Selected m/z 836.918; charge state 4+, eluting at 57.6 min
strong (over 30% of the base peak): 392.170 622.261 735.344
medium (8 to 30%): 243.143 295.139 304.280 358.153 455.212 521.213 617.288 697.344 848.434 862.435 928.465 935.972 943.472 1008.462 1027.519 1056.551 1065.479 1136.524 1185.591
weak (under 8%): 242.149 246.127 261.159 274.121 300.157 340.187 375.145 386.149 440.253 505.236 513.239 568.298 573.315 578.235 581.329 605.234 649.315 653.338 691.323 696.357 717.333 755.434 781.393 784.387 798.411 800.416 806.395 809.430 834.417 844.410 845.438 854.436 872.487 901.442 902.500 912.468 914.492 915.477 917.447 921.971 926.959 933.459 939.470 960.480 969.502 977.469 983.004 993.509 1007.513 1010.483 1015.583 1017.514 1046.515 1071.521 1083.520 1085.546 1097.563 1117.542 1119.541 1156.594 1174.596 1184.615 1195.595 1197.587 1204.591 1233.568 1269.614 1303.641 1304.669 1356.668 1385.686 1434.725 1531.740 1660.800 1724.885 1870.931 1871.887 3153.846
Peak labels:
392.170 → y3
521.213 → y4
622.261 → y5
735.344 → y6
848.434 → y7
1008.462 → y8
1065.479 → y9
1136.524 → y10
1233.568 → y11
617.288 → y11++
242.149 → b3
581.329 → b6
696.357 → b7
809.430 → b8
1085.546 → b10
1184.615 → b11
983.004 → b18++
1056.551 → b19++
375.145 → y3-NH3
605.234 → y5-NH3
717.333 → y6-H2O
917.447 → b17-H2O++
246.127 → internal-C[Carbamidomethyl]L-CO
261.159 → internal-IF
274.121 → internal-C[Carbamidomethyl]L
340.187 → internal-PLE
386.149 → internal-PAGC[Carbamidomethyl]
455.212 → internal-PLED
568.298 → internal-PLEDL
697.344 → internal-PLEDLE
Candidates: {"AGLPLEDLEFVQFHPTGIFPAGC[Carbamidomethyl]LITEGC[Carbamidomethyl]R": "high, 99%"}
Formula: C151H230N38O44S2
Calculated mass: 3343.6370 Da
Explained intensity: 54%
Backbone bonds with an ion: 16 of 29
Protein: Succinate dehydrogenase [ubiquinone] flavoprotein subunit, mitochondrial (TGGT1_215590, A0A125YLN0)
Species: Toxoplasma gondii
Observed mass: 3343.643 Da
Residues whose order the peaks leave open: A1-L3, P4-E6, E9-F10, Q12-I18, G28-R30

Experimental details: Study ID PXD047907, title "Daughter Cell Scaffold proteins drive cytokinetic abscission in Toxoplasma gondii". The analysed material came from Toxoplasma gondii GT1. Conditions of this sample: material: tachyzoites. The sample was digested using trypsin. Instrument = Q Exactive.